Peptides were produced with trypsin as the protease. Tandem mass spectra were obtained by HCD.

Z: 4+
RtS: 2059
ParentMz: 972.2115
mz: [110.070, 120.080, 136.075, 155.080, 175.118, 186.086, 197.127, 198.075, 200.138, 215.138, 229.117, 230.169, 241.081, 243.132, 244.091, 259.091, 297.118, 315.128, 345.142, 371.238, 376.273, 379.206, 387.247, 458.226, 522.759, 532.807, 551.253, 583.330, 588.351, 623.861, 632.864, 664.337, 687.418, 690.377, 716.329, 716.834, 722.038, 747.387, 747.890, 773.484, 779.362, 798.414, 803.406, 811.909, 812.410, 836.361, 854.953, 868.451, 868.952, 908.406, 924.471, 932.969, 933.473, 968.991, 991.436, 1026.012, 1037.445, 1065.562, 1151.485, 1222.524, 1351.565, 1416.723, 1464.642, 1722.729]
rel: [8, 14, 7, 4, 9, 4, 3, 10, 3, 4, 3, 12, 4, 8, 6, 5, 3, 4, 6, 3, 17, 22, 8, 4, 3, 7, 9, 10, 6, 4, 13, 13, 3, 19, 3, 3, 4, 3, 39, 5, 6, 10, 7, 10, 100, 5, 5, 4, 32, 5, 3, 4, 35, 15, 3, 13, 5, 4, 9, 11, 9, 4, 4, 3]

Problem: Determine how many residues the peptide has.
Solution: The peptide is 30 residues long.

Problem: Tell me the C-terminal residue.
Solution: Arginine, i.e. R.

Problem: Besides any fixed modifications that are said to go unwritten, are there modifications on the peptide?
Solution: Yes, it has a TMT 6/10/11-plex tag on the N-terminus and a TMT 6/10/11-plex tag on K1.

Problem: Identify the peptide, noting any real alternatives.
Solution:
- [TMT6plex]-K[TMT6plex]ADYQTVDDEIEANIEEIEANEEDIGDGFR | 99%

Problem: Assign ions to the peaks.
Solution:
y1+: 175.118
y3+: 379.206
y5+: 551.253
y6+: 664.337
y7+: 779.362
y8+: 908.406
y9+: 1037.445
y10+: 1151.485
y11+: 1222.524
y12+: 1351.565
y13+: 1464.642
y15+: 1722.729
b3+: 773.484
b3++: 387.247
b5++: 532.807
b6++: 583.330
b7++: 632.864
b8++: 690.377
b9++: 747.890
b10++: 812.410
b11++: 868.952
b12++: 933.473
b13++: 968.991
b14++: 1026.012
b7-H2O++: 623.861
b10-H2O++: 803.406
b12-H2O++: 924.471
internal AN: 186.086
internal EI-CO: 215.138
internal DI: 229.117
internal EE-H2O: 241.081
internal EI: 243.132
internal NE: 244.091
internal EE: 259.091
internal EAN-H2O: 297.118
internal EAN: 315.128
immonium F: 120.080
immonium Y: 136.075
whole tag: 230.169

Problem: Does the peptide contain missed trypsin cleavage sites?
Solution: 1 missed: after K1.